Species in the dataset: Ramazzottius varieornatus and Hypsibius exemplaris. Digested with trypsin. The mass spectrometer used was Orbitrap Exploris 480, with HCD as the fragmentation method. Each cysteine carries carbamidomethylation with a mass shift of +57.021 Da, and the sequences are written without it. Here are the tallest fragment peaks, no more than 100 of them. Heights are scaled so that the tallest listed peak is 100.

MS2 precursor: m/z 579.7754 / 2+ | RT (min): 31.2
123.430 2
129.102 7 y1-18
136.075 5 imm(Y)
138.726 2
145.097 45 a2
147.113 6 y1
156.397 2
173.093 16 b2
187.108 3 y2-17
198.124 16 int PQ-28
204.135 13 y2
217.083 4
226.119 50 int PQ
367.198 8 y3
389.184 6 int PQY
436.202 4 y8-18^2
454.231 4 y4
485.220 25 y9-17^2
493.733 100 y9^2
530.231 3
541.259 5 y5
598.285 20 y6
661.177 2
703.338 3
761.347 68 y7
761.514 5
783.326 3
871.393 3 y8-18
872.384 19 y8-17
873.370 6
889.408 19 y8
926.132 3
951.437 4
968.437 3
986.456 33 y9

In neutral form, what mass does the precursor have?
Using (m/z − 1.00728) × 2, the mass is 1157.536 Da.

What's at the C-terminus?
K (lysine).

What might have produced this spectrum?
TAPQYGSSYGK
Reliability: confident, 99%

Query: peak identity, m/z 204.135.
m/z 204.135 is due to y2, that is, the last 2 residues (GK), charge 1+.

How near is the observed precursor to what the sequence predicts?
The deviation from the calculated m/z of 579.7749 is +0.8 ppm.

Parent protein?
Uncharacterized protein (RvY_17139-4, A0A1D1W1J5, Ramazzottius varieornatus), residues 165 to 175.

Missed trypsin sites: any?
No.